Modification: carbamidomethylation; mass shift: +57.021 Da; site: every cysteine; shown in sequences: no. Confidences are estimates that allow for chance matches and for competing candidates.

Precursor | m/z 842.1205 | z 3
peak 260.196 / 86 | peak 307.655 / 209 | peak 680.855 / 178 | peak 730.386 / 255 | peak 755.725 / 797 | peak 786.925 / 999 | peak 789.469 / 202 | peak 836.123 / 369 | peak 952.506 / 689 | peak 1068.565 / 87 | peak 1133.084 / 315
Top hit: ERRGDYLGATIQVIPHITDEIK
ID confidence: probable, 90%
Lower-ranked matches: none
PTMs: none | Precursor mass error: -1.9 ppm | Share of listed intensity explained: 76% | Taxon: Pseudomonas putida | Measured neutral mass: 2523.340 Da
Peak labels:
  260.196 y2
  307.655 b5^2
  680.855 b12^2
  730.386 b13^2
  786.925 b14^2
  836.123 prec-18^3
  952.506 y8
  1068.565 b19^2
  1133.084 b20^2

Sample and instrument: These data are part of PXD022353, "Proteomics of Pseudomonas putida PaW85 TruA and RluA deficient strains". Species of origin: Pseudomonas putida KT2440. Enzyme used for proteolysis: trypsin. For these measurements the instrument was LTQ Orbitrap XL.